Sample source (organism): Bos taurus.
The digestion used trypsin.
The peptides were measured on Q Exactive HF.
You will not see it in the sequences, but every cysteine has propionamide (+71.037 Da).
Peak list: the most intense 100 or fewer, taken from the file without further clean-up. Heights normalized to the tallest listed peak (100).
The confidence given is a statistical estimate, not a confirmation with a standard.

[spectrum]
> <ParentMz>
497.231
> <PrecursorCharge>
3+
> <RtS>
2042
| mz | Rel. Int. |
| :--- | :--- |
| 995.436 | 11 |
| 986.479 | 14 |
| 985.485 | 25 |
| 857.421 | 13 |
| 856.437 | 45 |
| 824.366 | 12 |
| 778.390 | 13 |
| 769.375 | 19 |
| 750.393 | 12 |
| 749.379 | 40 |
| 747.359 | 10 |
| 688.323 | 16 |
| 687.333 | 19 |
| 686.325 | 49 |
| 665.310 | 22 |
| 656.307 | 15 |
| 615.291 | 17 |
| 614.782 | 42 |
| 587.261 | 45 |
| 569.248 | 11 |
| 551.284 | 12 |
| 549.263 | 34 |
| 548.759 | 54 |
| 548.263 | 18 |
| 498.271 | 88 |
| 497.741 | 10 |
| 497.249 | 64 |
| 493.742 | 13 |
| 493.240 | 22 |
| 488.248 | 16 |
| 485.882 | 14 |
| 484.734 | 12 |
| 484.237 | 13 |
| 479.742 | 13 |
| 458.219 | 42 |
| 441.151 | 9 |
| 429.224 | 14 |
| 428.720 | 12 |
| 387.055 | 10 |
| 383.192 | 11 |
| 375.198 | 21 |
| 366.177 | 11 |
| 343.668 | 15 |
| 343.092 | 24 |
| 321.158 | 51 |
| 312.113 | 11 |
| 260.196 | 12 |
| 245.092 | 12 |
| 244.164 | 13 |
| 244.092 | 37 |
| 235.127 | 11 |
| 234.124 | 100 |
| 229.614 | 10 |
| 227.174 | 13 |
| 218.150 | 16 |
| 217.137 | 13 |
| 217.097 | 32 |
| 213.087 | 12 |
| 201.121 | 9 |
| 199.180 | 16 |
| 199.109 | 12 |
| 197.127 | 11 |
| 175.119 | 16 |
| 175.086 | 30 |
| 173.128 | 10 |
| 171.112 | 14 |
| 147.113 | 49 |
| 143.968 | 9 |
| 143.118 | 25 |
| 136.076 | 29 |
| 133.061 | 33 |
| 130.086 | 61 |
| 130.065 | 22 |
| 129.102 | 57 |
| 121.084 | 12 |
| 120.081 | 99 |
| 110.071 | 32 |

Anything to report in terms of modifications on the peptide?
No, nothing to report.

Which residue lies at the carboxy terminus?
K, lysine.

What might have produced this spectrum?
{"NFDQEGLVEHCK": 0.99}

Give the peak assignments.
110.071 [imm. H], 120.081 [imm. F], 121.084 [imm. F+i], 129.102 [y1-H2O], 130.086 [y1-NH3], 143.118 [int(GL-CO)], 147.113 [y1], 171.112 [int(GL)], 229.614 [y3^2], 234.124 [a2], 235.127 [a2+i], 244.092 [int(DQ)], 245.092 [b2-NH3], 312.113 [int(HC)], 321.158 [y2], 343.668 [y5^2], 366.177 [int(VEH)], 428.720 [y7^2], 458.219 [y3], 484.237 [y8-H2O^2], 484.734 [y8-H2O^2+i], 493.240 [y8^2], 493.742 [y8^2+i], 548.263 [y9-H2O^2], 548.759 [y9-NH3^2], 549.263 [y9-NH3^2+i], 569.248 [y4-H2O], 587.261 [y4], 614.782 [y10^2], 686.325 [y5], 687.333 [y5+i], 688.323 [y11^2], 856.437 [y7], 985.485 [y8]

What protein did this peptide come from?
E3 ubiquitin-protein ligase RNF114 (RNF114, Q4U5R4), residues 152 to 163.

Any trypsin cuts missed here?
No site was missed.